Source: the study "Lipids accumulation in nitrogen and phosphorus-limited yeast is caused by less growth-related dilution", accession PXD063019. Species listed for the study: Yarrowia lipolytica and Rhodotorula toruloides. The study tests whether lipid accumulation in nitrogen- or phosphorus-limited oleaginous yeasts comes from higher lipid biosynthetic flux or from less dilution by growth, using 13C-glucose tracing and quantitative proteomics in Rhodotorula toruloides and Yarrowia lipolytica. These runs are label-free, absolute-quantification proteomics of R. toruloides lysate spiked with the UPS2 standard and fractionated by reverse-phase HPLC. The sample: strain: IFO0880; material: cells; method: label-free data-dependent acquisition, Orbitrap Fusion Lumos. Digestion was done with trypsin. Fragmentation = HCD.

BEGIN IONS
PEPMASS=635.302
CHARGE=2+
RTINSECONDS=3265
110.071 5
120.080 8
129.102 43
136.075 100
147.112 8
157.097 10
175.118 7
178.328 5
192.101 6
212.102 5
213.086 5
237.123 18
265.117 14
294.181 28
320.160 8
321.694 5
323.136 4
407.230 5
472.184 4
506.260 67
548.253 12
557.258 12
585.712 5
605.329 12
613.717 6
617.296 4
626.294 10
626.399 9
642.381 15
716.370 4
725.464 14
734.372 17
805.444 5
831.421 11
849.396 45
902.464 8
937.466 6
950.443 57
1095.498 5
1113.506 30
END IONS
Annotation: 147.112 is y1 +K | 294.181 is y2 +F | 506.260 is y4 +PD | 605.329 is y5 +V | 734.372 is y6 +E | 849.396 is y7 +D | 950.443 is y8 +T | 1113.506 is y9 +Y | 557.258 is y9(2+) | 157.097 is b2 +GV | 320.160 is b3 +Y | 1095.498 is y9-H2O | 548.253 is y9-H2O(2+) | 129.102 is a2 | 626.294 is parent-H2O(2+) | 213.086 is internal-PD | 237.123 is internal-YT-CO | 265.117 is internal-YT | 120.080 is imm(F) | 136.075 is imm(Y)
Peptide call: GVYTDEVPDFK, probability 99%
Modified residues: none; Calculated mass: 1268.5925 Da; Share of listed intensity explained: 79%; Neutral mass: 1268.589 Da